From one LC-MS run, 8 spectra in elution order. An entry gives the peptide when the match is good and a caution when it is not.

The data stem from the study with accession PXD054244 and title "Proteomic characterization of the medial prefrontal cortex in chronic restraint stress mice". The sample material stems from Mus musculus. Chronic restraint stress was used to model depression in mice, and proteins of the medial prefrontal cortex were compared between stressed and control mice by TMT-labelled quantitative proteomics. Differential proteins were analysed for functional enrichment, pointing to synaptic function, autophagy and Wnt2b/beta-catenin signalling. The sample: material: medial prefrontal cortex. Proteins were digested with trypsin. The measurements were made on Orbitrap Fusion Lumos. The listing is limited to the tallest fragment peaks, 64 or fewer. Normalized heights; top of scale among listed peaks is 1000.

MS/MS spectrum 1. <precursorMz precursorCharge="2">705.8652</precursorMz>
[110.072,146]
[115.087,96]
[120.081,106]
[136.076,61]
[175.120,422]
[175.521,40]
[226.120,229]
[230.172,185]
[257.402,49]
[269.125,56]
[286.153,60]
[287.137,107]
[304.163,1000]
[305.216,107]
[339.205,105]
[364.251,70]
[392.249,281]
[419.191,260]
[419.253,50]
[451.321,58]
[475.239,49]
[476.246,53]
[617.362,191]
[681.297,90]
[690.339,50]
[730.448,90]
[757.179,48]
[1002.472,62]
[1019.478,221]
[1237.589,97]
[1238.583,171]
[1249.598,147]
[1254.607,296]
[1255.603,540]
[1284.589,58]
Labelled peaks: y2 (304.163), y1 (175.120), b1 (392.249), y3 (419.191), PQ internal (226.120), y8 (1019.478), b3 (617.362), whole tag (305.216), y2-17 (287.137), Imm-F (120.081), PQI internal (339.205), b4 (730.448), a1 (364.251), y2-18 (286.153)
Peptide: [TMTpro]-SPQIFDDER (0.90)
Elemental formula: C55[13C]7H96N14[15N]2O21 | Precursor error: +3.3 ppm | From protein: Unconventional myosin-Id (Myo1d, Q5SYD0) | Order taken from the database: P2-Q3, F5-D6

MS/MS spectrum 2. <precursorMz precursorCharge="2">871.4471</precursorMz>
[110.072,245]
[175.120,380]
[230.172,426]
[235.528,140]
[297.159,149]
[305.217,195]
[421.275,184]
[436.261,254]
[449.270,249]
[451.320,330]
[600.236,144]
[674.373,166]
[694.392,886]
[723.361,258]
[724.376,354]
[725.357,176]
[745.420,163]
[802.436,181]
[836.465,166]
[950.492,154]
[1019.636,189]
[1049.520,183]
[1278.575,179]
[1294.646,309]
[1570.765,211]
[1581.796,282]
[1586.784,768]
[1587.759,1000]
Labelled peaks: y6 (694.392), y1 (175.120), b2 (449.270), whole tag (305.217), a2 (421.275), b6 (802.436), b5 (745.420), PQA internal (297.159)
Peptide: [TMTpro]-GSPQAGMDLSFATR (0.90)
Elemental formula: C68[13C]7H121N19[15N]2O24S | Precursor error: +0.4 ppm | From protein: Beta-1-syntrophin (Sntb1, Q99L88) | Order taken from the database: G1-S2, P3-A5, M7-D8, L9-T13

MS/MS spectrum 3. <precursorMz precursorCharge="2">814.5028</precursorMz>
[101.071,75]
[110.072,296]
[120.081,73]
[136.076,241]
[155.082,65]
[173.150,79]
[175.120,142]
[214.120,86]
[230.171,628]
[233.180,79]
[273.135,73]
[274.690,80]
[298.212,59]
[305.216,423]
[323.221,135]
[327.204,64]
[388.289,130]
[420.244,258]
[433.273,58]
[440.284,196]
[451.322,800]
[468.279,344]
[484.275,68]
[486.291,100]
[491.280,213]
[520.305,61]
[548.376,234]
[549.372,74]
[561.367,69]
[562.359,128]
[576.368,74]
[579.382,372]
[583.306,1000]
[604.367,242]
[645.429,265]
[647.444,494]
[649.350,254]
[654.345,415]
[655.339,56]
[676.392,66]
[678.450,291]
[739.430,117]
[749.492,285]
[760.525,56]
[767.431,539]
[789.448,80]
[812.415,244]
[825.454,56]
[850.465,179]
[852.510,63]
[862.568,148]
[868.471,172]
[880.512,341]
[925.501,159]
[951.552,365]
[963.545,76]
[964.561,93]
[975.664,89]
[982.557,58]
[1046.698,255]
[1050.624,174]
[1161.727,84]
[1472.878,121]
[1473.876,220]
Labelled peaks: y1 (451.322), b4 (767.431), y3 (647.444), whole tag (305.216), b1 (420.244), b3 (604.367), Imm-Y (136.076), b2 (491.280), b5-18 (850.465), b5 (868.471), a4 (739.430), b6-18 (963.545), a3 (576.368), y4 (760.525)
Peptide: [TMTpro]-DAIYTIPVK[TMTpro] (0.90)
Elemental formula: C64[13C]14H128N12[15N]4O20 | Precursor error: +4.2 ppm | From protein: Ras GTPase-activating protein 2 (Rasa2, P58069) | Order taken from the database: P7-V8
Likely interfering peptide: [TMTpro]-SQEYLLDEGMAPGTPPK[TMTpro], charge 3, m/z 814.44; its peaks: b2 (520.305), y2 (548.376), y3 (645.429), b3 (649.350), b4 (812.415), b5 (925.501)

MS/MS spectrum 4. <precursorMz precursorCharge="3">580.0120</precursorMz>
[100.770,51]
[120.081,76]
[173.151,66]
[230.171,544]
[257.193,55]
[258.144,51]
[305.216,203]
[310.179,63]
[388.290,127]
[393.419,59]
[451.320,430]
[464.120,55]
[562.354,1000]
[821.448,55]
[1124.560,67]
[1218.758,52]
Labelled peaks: no ion series assigned
Peptide: no confident match

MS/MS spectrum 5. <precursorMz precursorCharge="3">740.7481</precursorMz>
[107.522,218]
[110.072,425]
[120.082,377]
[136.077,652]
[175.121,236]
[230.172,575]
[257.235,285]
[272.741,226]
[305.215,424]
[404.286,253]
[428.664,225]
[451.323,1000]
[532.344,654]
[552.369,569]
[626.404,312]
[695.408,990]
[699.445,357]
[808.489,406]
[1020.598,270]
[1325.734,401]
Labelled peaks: y1 (451.323), b3 (695.408), b2 (532.344), Imm-Y (136.077), y2 (552.369), whole tag (305.215), b4 (808.489), Imm-F (120.082), y3 (699.445)
Peptide: [TMTpro]-NLYINNELQDFTK[TMTpro] (0.90)
Elemental formula: C88[13C]14H160N20[15N]4O30 | Precursor error: +6.4 ppm | From protein: Slit homolog 1 protein (Slit1, Q80TR4) | Order taken from the database: N1-L2, N5-D10

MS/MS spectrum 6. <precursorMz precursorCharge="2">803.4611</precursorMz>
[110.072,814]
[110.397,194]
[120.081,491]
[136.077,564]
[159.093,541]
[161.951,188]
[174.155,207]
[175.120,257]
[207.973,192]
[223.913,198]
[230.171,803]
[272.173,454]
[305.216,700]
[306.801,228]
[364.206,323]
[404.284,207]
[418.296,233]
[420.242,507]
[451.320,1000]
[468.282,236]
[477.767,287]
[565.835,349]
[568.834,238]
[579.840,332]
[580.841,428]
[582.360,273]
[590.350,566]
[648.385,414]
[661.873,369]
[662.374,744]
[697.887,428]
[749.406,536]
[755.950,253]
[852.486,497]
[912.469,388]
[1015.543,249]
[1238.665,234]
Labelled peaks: no ion series assigned
Peptide: no peptide assigned

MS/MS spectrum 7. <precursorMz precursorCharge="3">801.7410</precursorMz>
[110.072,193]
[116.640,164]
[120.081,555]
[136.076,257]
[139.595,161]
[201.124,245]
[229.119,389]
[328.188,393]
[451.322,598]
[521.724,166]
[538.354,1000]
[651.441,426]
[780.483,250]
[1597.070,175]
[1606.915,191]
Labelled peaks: no ion series assigned
Peptide: none found

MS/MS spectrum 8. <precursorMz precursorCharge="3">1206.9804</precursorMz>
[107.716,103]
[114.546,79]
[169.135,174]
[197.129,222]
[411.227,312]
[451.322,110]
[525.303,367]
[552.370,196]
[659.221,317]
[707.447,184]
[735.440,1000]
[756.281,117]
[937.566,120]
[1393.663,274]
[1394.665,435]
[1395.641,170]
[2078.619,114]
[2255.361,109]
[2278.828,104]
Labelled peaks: b4 (735.440), b10 M+1 (1394.665), b2 (525.303), PDDSED internal (659.221), DPVV internal (411.227), b10 (1393.663), PV internal (197.129), y2 (552.370), a4 (707.447), PV-28 internal (169.135), y6 (937.566), y1 (451.322)
Peptide: [TMTpro]-GYPLPDDSEDPVVDIVAATPVINGQSLTK[TMTpro] (0.60)